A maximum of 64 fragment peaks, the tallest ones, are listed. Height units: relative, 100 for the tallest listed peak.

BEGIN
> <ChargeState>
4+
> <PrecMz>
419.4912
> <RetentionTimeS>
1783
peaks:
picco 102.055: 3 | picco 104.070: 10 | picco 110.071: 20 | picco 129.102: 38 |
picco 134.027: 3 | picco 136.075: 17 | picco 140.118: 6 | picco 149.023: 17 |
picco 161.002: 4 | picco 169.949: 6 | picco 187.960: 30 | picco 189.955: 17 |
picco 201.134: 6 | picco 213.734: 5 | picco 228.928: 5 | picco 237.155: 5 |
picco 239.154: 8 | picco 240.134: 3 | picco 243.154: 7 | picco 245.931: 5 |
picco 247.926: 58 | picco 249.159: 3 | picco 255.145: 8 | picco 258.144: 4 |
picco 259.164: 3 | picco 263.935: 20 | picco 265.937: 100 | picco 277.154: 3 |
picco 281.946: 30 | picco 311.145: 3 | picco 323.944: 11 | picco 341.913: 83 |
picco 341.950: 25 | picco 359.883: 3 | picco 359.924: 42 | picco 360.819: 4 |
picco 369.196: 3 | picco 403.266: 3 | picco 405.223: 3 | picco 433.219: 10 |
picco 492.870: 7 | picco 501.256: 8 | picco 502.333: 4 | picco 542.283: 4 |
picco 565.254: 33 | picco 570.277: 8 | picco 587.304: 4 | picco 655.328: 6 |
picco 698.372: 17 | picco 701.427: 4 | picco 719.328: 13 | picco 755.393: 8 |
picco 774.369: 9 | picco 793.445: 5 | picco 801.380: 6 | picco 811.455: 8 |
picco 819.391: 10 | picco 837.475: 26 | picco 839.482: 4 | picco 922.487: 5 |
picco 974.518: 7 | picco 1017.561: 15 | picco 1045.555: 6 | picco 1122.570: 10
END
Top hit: RFEHKLYAQVKQK (90%)
PTMs: none | Formula: C77H123N23O19 | Mass error: -0.5 ppm | Matched intensity: 21% | Backbone bonds with an ion: 8 of 12 | Source protein: E3 ubiquitin-protein ligase ARIH1 (ARIH1, Q9Y4X5) | Protein positions: 429-441 | Species: Homo sapiens | Neutral mass: 1673.936 Da
Peak identities:
mz,ion
403.27,y3
502.33,y4
701.43,y6
433.22,b3
570.28,b4
698.37,b5
811.46,b6
974.52,b7
1045.56,b8
129.10,y1-H2O
258.14,y2-NH3
243.15,y4-NH3^2+
793.45,b6-H2O
405.22,a3
542.28,a4
1017.56,a8
102.06,immonium E
110.07,immonium H
136.08,immonium Y

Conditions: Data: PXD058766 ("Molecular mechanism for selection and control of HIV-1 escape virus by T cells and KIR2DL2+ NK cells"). The study covers Homo sapiens and Human immunodeficiency virus 1. Experimental condition: strain: CD4.221-C*12:02; material: B lymphoblastoid cells; treatment: HIV-1 NL4-3 infection; genotype: virus wild type; time: 3 days post infection; extract: HLA class I peptides (W6/32 immunoprecipitation); fraction: odd fraction pool. These peptides were analyzed without prior protease digestion. Source instrument: Q Exactive HF.